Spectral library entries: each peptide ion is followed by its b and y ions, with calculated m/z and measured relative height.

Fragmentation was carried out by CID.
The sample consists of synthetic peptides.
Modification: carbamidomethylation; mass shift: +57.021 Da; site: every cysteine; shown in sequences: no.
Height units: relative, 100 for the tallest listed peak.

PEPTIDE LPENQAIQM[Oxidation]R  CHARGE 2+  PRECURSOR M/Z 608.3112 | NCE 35
551.769   100 y9(2+),
450.213   31 y3,
634.334   26 y5,
563.297   19 y4,
876.436   16 y7,
1005.478   14 y8,
582.288   10 b5,
762.393   8 y6,
766.409   8 b7,
322.154   7 y2,
653.325   7 b6,
454.230   5 b4,
340.187   3 b3,
211.144   2 b2,
894.468   2 b8,
503.243   1 y8(2+),
1102.531   1 y9

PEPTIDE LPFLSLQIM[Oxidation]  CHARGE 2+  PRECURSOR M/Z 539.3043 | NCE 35
912.555   100 b8,
799.471   75 b7,
279.137   59 y2,
520.280   39 y4,
558.329   30 b5,
166.053   27 y1,
407.196   21 y3,
671.413   21 b6,
471.297   15 b4,
607.312   15 y5,
358.213   8 b3,
720.396   7 y6

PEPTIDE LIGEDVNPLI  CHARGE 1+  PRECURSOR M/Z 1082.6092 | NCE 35
951.515   100 b9,
741.378   96 b7,
856.441   41 y8,
456.282   38 y4,
838.430   30 b8,
627.335   15 b6,
342.239   14 y3,
555.350   10 y5,
528.266   9 b5,
969.525   6 y9,
413.239   3 b4,
670.377   3 y6,
799.420   3 y7

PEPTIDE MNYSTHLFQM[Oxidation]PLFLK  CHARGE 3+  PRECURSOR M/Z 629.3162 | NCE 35
820.929   100 y13(2+),
877.950   66 y14(2+),
617.402   36 y5,
739.397   35 y12(2+),
740.342   13 b12(2+),
246.091   11 b2,
695.881   11 y11(2+),
813.876   9 b13(2+),
870.418   8 b14(2+),
764.438   7 y6,
892.496   7 y7,
409.154   5 b3,
446.752   5 y7(2+),
497.726   5 b8(2+),
407.265   4 y3,
520.349   4 y4,
561.755   4 b9(2+),
576.828   4 y9(2+),
1039.564   4 y8,
382.722   3 y6(2+),
645.357   3 y10(2+),
734.293   3 b6,
994.445   3 b8,
260.678   2 y4(2+),
597.234   2 b5,
847.377   2 b7,
260.197   1 y2,
367.650   1 b6(2+),
496.186   1 b4,
1152.649   1 y9

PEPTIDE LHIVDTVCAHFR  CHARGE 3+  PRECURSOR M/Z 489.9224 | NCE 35
609.308   100 y10(2+),
251.150   36 b2,
552.766   29 y9(2+),
445.719   22 y7(2+),
690.314   22 y5,
364.234   15 b3,
345.661   10 y5(2+),
459.246   10 y3,
503.232   10 y8(2+),
679.377   9 b6,
530.283   8 y4,
578.330   7 b5,
322.187   5 y2,
778.446   4 b7,
340.192   3 b6(2+),
389.727   3 b7(2+),
395.195   3 y6(2+),
573.790   3 b10(2+),
1005.457   3 y8,
230.127   2 y3(2+),
463.303   2 b4,
647.324   2 b11(2+),
677.838   2 y11(2+),
789.382   2 y6,
175.119   1 y1,
469.742   1 b8(2+)

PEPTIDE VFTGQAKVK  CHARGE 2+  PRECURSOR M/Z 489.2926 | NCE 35
731.441   100 y7,
439.758   47 y8(2+),
366.224   35 y7(2+),
732.404   35 b7,
630.393   27 y6,
247.144   22 b2,
831.472   14 b8,
348.192   12 b3,
445.313   8 y4,
147.113   7 y1,
246.181   5 y2,
878.509   5 y8,
416.240   4 b8(2+),
573.372   4 y5,
374.276   3 y3,
604.309   3 b6,
287.190   2 y5(2+),
315.700   2 y6(2+),
405.213   1 b4,
533.272   1 b5

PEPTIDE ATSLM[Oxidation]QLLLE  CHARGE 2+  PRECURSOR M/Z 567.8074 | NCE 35
874.470   100 b8,
987.554   78 b9,
261.145   51 y2,
875.491   44 y7,
615.371   27 y5,
761.386   20 b7,
374.229   18 y3,
487.313   18 y4,
520.244   18 b5,
762.407   16 y6,
648.302   9 b6

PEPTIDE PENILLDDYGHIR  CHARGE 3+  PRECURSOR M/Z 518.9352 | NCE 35
551.288   100 y9(2+),
482.283   96 y4,
664.852   82 y11(2+),
323.177   77 y5(2+),
875.401   59 y7,
494.746   53 y8(2+),
380.690   50 y6(2+),
567.314   46 b5,
910.452   43 b8,
438.204   42 y7(2+),
645.347   42 y5,
454.230   40 b4,
341.146   37 b3,
729.373   32 y12(2+),
760.374   30 y6,
988.485   28 y8,
227.103   26 b2,
425.262   22 y3,
288.203   19 y2,
607.830   17 y10(2+),
680.398   17 b6,
795.425   15 b7,
1101.569   15 y9,
213.135   14 y3(2+),
241.645   11 y4(2+),
634.301   11 b11(2+),
175.119   7 y1,
690.843   6 b12(2+),
1073.515   1 b9,
1130.536   1 b10

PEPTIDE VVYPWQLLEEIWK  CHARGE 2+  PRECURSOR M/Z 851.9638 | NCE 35
752.895   100 y11(2+),
671.364   37 y10(2+),
1341.720   27 y10,
1504.783   6 y11,
362.207   4 b3,
704.361   4 y5,
817.445   4 y6,
575.319   3 y4,
930.529   3 y7,
333.192   2 y2,
446.276   2 y3,
773.398   2 b6,
999.566   2 b8,
1058.588   2 y8,
1128.609   2 b9,
1370.735   2 b11,
802.430   1 y12(2+),
886.482   1 b7,
1244.667   1 y9,
1257.651   1 b10,
1556.815   1 b12

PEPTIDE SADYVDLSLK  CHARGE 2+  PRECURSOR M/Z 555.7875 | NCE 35
674.408   100 y6,
952.499   96 y8,
575.340   56 y5,
837.472   43 y7,
536.235   35 b5,
274.103   31 b3,
437.167   31 b4,
347.229   21 y3,
764.346   16 b7,
476.753   14 y8(2+),
460.313   12 y4,
512.271   8 y9(2+),
651.262   7 b6,
419.239   6 y7(2+),
851.378   6 b8,
260.197   5 y2,
159.076   3 b2,
964.462   3 b9,
288.174   2 y5(2+),
1023.536   2 y9

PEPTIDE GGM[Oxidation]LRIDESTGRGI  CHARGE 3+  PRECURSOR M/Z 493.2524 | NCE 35
402.246   100 y4,
590.326   67 y6,
503.294   53 y5,
444.716   47 b8(2+),
538.756   47 b10(2+),
608.836   40 y11(2+),
380.195   33 b7(2+),
552.294   27 y10(2+),
474.243   20 y9(2+),
531.271   20 b5,
252.150   13 y5(2+),
262.086   13 b3,
295.666   13 y6(2+),
322.681   13 b6(2+),
644.355   13 b6,
645.317   13 b12(2+),
673.828   13 b13(2+),
682.354   13 y12(2+),
719.368   13 y7,
759.382   13 b7,
888.424   13 b8

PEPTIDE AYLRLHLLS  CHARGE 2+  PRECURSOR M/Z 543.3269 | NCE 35
490.806   100 b8(2+),
434.264   84 b7(2+),
754.436   19 b6,
867.520   14 b7,
377.722   13 b6(2+),
469.277   4 y4,
617.377   4 b5,
851.546   4 y7,
219.134   3 y2,
426.277   3 y7(2+),
504.293   3 b4,
332.218   2 y3,
507.808   2 y8(2+),
738.462   2 y6,
235.108   1 b2